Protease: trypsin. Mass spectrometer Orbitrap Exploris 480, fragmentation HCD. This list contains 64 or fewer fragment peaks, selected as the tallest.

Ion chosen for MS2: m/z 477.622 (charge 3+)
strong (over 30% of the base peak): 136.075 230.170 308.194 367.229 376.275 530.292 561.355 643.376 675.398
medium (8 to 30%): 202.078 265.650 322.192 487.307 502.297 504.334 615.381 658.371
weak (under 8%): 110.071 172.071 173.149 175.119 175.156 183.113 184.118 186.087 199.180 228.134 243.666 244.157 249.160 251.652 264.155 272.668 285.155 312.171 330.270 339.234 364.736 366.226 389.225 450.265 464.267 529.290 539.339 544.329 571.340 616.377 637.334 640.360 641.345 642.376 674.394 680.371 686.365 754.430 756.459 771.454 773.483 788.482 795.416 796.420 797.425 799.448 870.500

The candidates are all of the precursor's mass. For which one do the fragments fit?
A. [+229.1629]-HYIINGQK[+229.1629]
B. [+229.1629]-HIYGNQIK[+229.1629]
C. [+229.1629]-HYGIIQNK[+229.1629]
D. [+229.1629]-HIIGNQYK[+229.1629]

(A)

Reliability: very high
Labelled peaks:
mz,ion
110.071,H immonium
136.075,Y immonium
172.071,internal-NG
184.118,b1^2+
186.087,internal-GQ
228.134,internal-IN
230.170,intact tag
244.157,y2-NH3^2+
265.650,b2^2+
272.668,y3-NH3^2+
285.155,internal-ING
322.192,b3^2+
339.234,a1
367.229,b1
376.275,y1
464.267,b6^2+
487.307,y2-NH3
502.297,a2
504.334,y2
530.292,b2
544.329,y3-NH3
561.355,y3
615.381,a3
643.376,b3
658.371,y4-NH3
675.398,y4
756.459,b4
771.454,y5-NH3
788.482,y5
870.500,b5